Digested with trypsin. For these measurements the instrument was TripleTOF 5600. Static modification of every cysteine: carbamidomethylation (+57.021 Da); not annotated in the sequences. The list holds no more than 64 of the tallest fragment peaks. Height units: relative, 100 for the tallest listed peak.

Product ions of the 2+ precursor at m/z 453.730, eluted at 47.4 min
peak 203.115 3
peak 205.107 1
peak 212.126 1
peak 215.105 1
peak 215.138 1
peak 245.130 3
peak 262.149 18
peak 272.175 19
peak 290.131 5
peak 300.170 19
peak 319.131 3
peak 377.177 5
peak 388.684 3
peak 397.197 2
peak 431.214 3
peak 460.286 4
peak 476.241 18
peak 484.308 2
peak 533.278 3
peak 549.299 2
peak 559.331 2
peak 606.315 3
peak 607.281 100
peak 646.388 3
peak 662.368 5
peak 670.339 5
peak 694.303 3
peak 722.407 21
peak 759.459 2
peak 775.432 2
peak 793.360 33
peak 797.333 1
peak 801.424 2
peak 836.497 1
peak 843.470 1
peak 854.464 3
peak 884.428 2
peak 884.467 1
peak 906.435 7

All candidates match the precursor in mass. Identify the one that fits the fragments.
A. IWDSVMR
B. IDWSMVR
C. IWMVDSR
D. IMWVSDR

It's C: IWMVDSR.

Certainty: confident
Peaks accounted for: 607.281 (y5); 793.360 (y6); 300.170 (b2); 272.175 (a2); 262.149 (y2); 476.241 (y4); 377.177 (y3); 431.214 (b3)